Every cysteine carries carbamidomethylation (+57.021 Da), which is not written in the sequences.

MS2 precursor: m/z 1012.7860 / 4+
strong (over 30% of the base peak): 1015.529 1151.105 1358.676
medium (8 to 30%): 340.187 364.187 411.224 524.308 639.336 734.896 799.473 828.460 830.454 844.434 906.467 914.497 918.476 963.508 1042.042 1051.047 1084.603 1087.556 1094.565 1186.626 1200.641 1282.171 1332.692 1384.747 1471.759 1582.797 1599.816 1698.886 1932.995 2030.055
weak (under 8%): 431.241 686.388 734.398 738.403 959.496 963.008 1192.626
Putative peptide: FKPLEAIDVANSVTYVLSAPPHVQIGDVQMRPVEQLS
How sure: secure, 99%
Close rivals: nothing close
Modified residues: none
Theoretical neutral mass: 4047.1139 Da
Mass error: +0.2 ppm
Matched intensity: 90%
Bonds covered: 21 of 36
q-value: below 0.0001
Protein match: Dehydrogenase/reductase SDR family member 11 (LOC127362485, A0A8C4IE19)
Residues: 219-255
Organism: Dicentrarchus labrax
Measured neutral mass: 4047.115 Da
Residues the ladder does not order: F1-A6, V9-A10, N11-V13, G26-D27, R31-S37
Assigned peaks: internal PLE at 340.187 | internal VTY at 364.187 | internal PLEA at 411.224 | internal PPHV at 431.241 | internal PLEAI at 524.308 | internal PLEAID at 639.336 | b6 at 686.388 | b14-H2O++ at 734.398 | b14-H2O++ isotope at 734.896 | b7 at 799.473 | y7 at 828.460 | b8 at 914.497 | y16++ at 918.476 | y8 at 959.496 | y18++ at 1015.529 | y19-H2O++ at 1042.042 | y19++ at 1051.047 | b10 at 1084.603 | y9 at 1087.556 | y20++ at 1094.565 | y21++ at 1151.105 | y10 at 1186.626 | y22++ at 1200.641 | y23++ at 1282.171 | y24++ at 1332.692 | y12 at 1358.676 | b13 at 1384.747 | y13 at 1471.759 | y14-NH3 at 1582.797 | y14 at 1599.816 | y15 at 1698.886 | y17 at 1932.995 | y18 at 2030.055

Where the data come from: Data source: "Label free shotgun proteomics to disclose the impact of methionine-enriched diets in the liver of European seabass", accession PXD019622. Source organism: Dicentrarchus labrax. Experimental condition: material: liver; time: 85 days of feeding. Proteins were proteolysed with trypsin. MS/MS acquired on Q Exactive.